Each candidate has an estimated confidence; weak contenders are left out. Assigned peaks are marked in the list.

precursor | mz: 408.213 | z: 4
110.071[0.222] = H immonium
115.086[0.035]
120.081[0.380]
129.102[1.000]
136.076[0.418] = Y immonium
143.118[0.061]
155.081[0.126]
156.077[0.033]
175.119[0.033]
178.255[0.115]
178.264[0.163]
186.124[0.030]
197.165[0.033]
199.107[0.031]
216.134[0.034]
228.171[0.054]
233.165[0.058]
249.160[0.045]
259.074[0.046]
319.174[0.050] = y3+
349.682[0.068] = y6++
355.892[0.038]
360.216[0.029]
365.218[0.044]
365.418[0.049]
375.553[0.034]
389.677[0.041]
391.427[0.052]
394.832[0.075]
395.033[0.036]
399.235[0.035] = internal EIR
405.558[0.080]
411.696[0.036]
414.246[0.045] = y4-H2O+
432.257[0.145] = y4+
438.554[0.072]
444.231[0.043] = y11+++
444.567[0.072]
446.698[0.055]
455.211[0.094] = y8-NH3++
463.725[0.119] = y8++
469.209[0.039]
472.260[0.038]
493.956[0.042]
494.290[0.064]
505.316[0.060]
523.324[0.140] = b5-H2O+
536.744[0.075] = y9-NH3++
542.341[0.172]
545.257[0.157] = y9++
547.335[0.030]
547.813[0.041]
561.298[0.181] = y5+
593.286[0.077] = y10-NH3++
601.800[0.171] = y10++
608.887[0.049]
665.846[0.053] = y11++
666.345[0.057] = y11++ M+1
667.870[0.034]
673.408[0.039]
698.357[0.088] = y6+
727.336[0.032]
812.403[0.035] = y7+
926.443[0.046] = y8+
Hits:
1. EAVKLYNNHEIRSG: confident
Modified residues: none; Molecular formula: C70H112N22O23; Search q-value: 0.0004; Observed mass: 1628.823 Da

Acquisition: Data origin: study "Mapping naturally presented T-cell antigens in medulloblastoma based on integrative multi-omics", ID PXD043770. The material is from Homo sapiens. Measurement was carried out with no protease digestion. Acquired on Orbitrap Fusion Lumos with HCD.